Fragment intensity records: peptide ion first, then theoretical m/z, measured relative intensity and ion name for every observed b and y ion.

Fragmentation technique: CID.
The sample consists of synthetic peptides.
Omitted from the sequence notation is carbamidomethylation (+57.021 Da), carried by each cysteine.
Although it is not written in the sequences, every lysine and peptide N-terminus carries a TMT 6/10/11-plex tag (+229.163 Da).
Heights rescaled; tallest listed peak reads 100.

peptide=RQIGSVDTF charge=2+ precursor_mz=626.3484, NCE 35
985.5628	2 <b7>
870.5359	2 <b6>
543.8089	16 <b8++>
493.2850	100 <b7++>
435.7716	2 <b6++>
386.2713	4 <b1>

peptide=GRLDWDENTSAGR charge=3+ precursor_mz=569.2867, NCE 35
1035.4490	26 <y9>
849.3697	4 <y8>
766.3705	12 <b12++>
737.8598	8 <b11++>
734.3428	27 <y7>
702.3412	5 <b10++>
671.4038	2 <b4>
658.8253	3 <b9++>
608.3014	4 <b8++>
605.3002	11 <y6>
556.3768	3 <b3>
551.2800	14 <b7++>
491.2572	5 <y5>
486.7587	71 <b6++>
443.2928	1 <b2>
429.2452	2 <b5++>
390.2096	5 <y4>
336.2055	100 <b4++>
303.1775	2 <y3>
287.1917	7 <b1>
278.6920	2 <b3++>
232.1404	1 <y2>
222.1500	5 <b2++>

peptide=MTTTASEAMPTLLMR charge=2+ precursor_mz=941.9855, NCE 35
1708.8522	7 <b14>
1577.8116	7 <b13>
1522.7604	60 <y14>
1464.7275	7 <b12>
1421.7126	41 <y13>
1351.6436	4 <b11>
1320.6650	41 <y12>
1250.5958	1 <b10>
1219.6173	54 <y11>
1153.5431	100 <b9>
1148.5802	75 <y10>
1061.5482	29 <y9>
1022.5026	90 <b8>
951.4655	37 <b7>
932.5056	70 <y8>
861.4685	35 <y7>
822.4229	30 <b6>
735.3909	43 <b5>
730.4280	76 <y6>
664.3537	38 <b4>
633.3752	2 <y5>
563.3060	27 <b3>
532.3276	4 <y4>
462.2584	23 <b2>
419.2435	8 <y3>
361.2107	28 <b1>
306.1594	2 <y2>

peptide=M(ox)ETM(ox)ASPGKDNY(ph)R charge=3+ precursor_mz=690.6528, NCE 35
1158.5507	5 <y7>
1061.4978	2 <y6>
1009.4532	3 <b7>
948.4197	12 <b12++>
912.4005	18 <b6>
847.3763	5 <y12++>
826.9048	4 <b11++>
825.3684	7 <b5>
782.8550	19 <y11++>
769.8834	53 <b10++>
754.3313	3 <b4>
732.3312	4 <y10++>
712.3699	6 <b9++>
658.8135	100 <y9++>
623.2950	18 <y8++>
607.2959	4 <b3>
579.7789	57 <y7++>
532.1915	69 <y3>
531.2526	25 <y6++>
506.2482	8 <b2>
502.7418	4 <y5++>
418.1486	2 <y2>
377.2056	5 <b1>

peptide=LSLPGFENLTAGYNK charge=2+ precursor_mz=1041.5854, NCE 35
1739.9166	12 <y14>
1706.8951	4 <b14>
1652.8845	7 <y13>
1592.8522	5 <b13>
1539.8004	100 <y12>
1442.7477	7 <y11>
1429.7888	4 <b12>
1385.7262	5 <y10>
1372.7673	9 <b11>
1301.7302	9 <b10>
1238.6578	10 <y9>
1200.6826	11 <b9>
1109.6152	19 <y8>
1087.5985	10 <b8>
995.5723	10 <y7>
973.5556	14 <b7>
882.4882	27 <y6>
844.5130	8 <b6>
826.9459	2 <y13++>
781.4406	24 <y5>
770.4039	14 <y12++>
710.4034	27 <y4>
697.4446	5 <b5>
653.3820	6 <y3>
640.4232	2 <b4>
543.3704	44 <b3>
490.3187	10 <y2>
430.2863	36 <b2>
376.2757	6 <y1>
343.2543	12 <b1>

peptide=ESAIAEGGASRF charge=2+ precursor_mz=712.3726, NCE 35
1102.5577	10 <b10>
1065.5323	56 <y11>
1015.5258	20 <b9>
978.5003	20 <y10>
944.4886	15 <b8>
907.4632	23 <y9>
887.4672	11 <b7>
830.4457	86 <b6>
794.3792	39 <y8>
723.3420	10 <y7>
701.4031	31 <b5>
630.3660	61 <b4>
629.8331	66 <b11++>
594.2994	100 <y6>
537.2780	4 <y5>
517.2819	42 <b3>
489.7538	9 <y10++>
480.2565	2 <y4>
446.2448	14 <b2>
409.2194	2 <y3>
359.2128	24 <b1>
322.1874	1 <y2>

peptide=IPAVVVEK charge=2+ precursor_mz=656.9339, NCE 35
970.6135	100 <y7>
937.5920	4 <b7>
873.5607	1 <y6>
808.5494	2 <b6>
802.5236	3 <y5>
709.4810	4 <b5>
703.4551	9 <y4>
610.4125	6 <b4>
604.3867	9 <y3>
511.3441	3 <b3>
505.3183	6 <y2>
485.8104	2 <y7++>
376.2757	9 <y1>
343.2543	37 <b1>

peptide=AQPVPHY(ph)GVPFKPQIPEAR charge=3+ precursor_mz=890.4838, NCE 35
1502.7395	1 <b11>
1411.8259	23 <y10>
1355.6710	7 <b10>
1314.7732	2 <y9>
1258.6183	30 <b9>
1248.1663	12 <b18++>
1212.6477	23 <b17++>
1185.1221	5 <y18++>
1167.7047	9 <y8>
1159.5499	6 <b8>
1148.1265	7 <b16++>
1121.0928	15 <y17++>
1102.5284	7 <b7>
1099.6000	22 <b15++>
1072.5664	14 <y16++>
1043.0580	8 <b14++>
1023.0322	19 <y15++>
979.0287	4 <b13++>
974.5058	21 <y14++>
930.5023	43 <b12++>
905.9764	6 <y13++>
859.4988	100 <b6>
810.4468	61 <y7>
784.4615	10 <y12++>
755.9508	13 <y11++>
751.8734	7 <b11++>
722.4398	2 <b5>
713.3940	8 <y6>
706.4166	71 <y10++>
678.3392	5 <b10++>
657.8902	4 <y9++>
629.8128	17 <b9++>
625.3871	32 <b4>
585.3355	3 <y5>
584.3560	11 <y8++>
580.2786	18 <b8++>
526.3187	4 <b3>
472.2514	17 <y4>
430.2530	8 <b6++>
429.2659	16 <b2>
375.1987	9 <y3>
301.2073	5 <b1>

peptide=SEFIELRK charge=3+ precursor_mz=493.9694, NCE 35
835.4399	31 <b5>
706.3973	7 <b4>
593.3132	9 <b3>
582.3529	1 <y7++>
552.8162	5 <b7++>
517.8316	13 <y6++>
446.2448	6 <b2>
376.2757	11 <y1>
323.2341	100 <y3++>